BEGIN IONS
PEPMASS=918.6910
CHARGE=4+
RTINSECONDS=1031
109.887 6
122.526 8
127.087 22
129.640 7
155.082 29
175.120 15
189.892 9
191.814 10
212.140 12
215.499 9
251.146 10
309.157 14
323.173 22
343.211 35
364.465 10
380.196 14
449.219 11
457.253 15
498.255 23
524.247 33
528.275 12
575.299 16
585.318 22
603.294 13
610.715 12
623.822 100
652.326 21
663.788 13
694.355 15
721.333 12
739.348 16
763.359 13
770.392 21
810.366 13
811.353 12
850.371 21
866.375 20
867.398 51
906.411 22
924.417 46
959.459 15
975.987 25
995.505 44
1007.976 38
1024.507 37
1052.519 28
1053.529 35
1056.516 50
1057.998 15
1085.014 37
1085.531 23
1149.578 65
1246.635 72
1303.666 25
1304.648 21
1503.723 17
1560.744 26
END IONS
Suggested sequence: GPPGSQSQQGPPQGSLGPPPQGGM[Oxidation]QGPPGPQGQQNPAR, very high, 99%
Modifications: oxidation on M24 | Molecular formula: C153H239N51O53S | Calculated mass: 3670.7295 Da | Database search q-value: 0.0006 | Protein match: pre-mRNA 3' end processing protein WDR33 (WDR33, Q9C0J8) | Location: 854-891 | Order taken from the database: G1-P2, P3-G4, S5-Q6, S7-Q8, P11-L16, P20-Q25, P30-Q31, G32-Q33, P36-A37
Peak annotations:
* 175.12 = y1 +R
* 343.21 = y3 +PA
* 457.25 = y4 +N
* 585.32 = y5 +Q
* 770.39 = y7 +GQ
* 995.51 = y9 +PQ
* 498.26 = y9²⁺
* 1052.52 = y10 +G
* 1149.58 = y11 +P
* 575.30 = y11²⁺
* 1246.64 = y12 +P
* 623.82 = y12²⁺
* 1303.67 = y13 +G
* 652.33 = y13²⁺
* 959.46 = y19²⁺
* 1007.98 = y20²⁺ +P
* 1056.52 = y21²⁺ +P
* 1085.01 = y22²⁺ +G
* 155.08 = b2 +GP
* 309.16 = b4 +PG
* 524.25 = b6 +SQ
* 739.35 = b8 +SQ
* 867.40 = b9 +Q
* 924.42 = b10 +G
* 1503.72 = b16
* 1560.74 = b17 +G
* 975.99 = y20-CH4SO²⁺
* 1024.51 = y21-CH4SO²⁺
* 721.33 = b8-H2O
* 850.37 = b9-NH3
* 906.41 = b10-H2O
* 127.09 = a2
* 323.17 = internal PPQ
* 380.20 = internal QGPP
* 1053.53 = y10 isotope

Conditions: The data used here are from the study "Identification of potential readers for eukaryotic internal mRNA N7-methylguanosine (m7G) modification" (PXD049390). The sample was prepared from Homo sapiens. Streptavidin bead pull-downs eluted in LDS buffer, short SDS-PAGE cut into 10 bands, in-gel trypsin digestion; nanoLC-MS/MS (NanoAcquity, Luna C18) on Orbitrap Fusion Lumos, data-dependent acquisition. Sample conditions: strain: HepG2; material: cell lysate; extract: biotinylated RNA probe streptavidin pull-down; fraction: gel band 02. Protein cleavage by trypsin. Instrument for these spectra: Orbitrap Fusion Lumos.